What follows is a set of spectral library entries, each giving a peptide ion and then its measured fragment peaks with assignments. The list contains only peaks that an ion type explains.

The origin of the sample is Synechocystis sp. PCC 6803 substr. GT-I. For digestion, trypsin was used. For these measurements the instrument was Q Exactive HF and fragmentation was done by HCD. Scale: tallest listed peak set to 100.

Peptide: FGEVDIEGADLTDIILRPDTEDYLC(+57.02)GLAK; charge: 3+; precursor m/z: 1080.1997
229.118/10 "EV internal"
286.140/12 "GEV internal"
306.144/8 "a3"
326.134/5 "EVD-H2O internal"
334.140/71 "b3"
344.144/6 "EVD internal"
388.255/10 "y4"
401.166/10 "GEVD internal"
405.213/17 "a4"
433.208/18 "b4"
530.225/16 "b5-H2O"
548.235/35 "b5"
548.285/13 "y5"
633.325/8 "a6"
643.305/5 "b6-H2O"
661.317/10 "b6"
790.362/10 "b7"
824.433/16 "y7"
882.458/6 "y15 2+"
938.996/12 "y16 2+"
996.510/7 "y17 2+"
1047.033/11 "y18 2+"
1103.574/23 "y19 2+"
1161.089/26 "y20 2+"
1169.548/14 "y10"
1196.609/14 "y21 2+"
1197.109/29 "y21 2+ isotope"
1225.118/100 "y22 2+"
1280.636/21 "y23-H2O 2+"
1289.640/89 "y23 2+"
1381.630/14 "y12"
1394.689/4 "y25-H2O 2+"
1395.189/8 "y25-NH3 2+"
1403.696/67 "y25 2+"
1453.229/13 "y26 2+"
Chance of being right: 0.99